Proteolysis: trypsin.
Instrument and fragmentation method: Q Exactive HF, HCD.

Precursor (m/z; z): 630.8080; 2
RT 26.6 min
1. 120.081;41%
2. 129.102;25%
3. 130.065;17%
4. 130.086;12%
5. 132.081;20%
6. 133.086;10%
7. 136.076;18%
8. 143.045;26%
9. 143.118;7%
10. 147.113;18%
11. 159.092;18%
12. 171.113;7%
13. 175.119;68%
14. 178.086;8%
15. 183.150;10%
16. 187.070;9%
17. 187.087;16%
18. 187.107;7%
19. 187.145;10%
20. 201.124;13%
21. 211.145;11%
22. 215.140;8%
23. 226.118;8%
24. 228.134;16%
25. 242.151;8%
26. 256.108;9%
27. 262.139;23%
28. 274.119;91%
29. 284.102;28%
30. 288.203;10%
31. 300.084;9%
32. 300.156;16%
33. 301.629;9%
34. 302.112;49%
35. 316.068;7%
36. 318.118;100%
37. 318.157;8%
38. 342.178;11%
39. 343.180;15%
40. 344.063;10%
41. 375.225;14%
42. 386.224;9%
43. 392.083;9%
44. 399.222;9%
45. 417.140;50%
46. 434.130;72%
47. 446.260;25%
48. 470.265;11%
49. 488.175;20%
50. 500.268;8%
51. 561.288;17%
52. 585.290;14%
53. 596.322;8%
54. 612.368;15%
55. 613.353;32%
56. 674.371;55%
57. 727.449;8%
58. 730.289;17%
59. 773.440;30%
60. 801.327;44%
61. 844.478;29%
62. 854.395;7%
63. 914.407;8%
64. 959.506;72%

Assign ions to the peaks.
147.113 = y_1 +K, 262.139 = y_2 +D, 375.225 = y_3 +I, 446.260 = y_4 +A, 561.288 = y_5 +D, 674.371 = y_6 +L, 773.440 = y_7 +V, 844.478 = y_8 +A, 959.506 = y_9 +D, 302.112 = b_2 +DW, 417.140 = b_3 +D, 488.175 = b_4 +A, 129.102 = y_1-18, 130.086 = y_1-17, 284.102 = b_2-18, 274.119 = a_2, 300.156 = internal-LDA, 399.222 = internal-DAVL, 159.092 = W immonium

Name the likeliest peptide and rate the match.
DWDAVLDAIDK (confident, 99%)

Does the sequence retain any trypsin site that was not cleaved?
None were missed.

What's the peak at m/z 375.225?
The annotation at m/z 375.225 is y_3, which stands for the last 3 residues (IDK), charge 1+.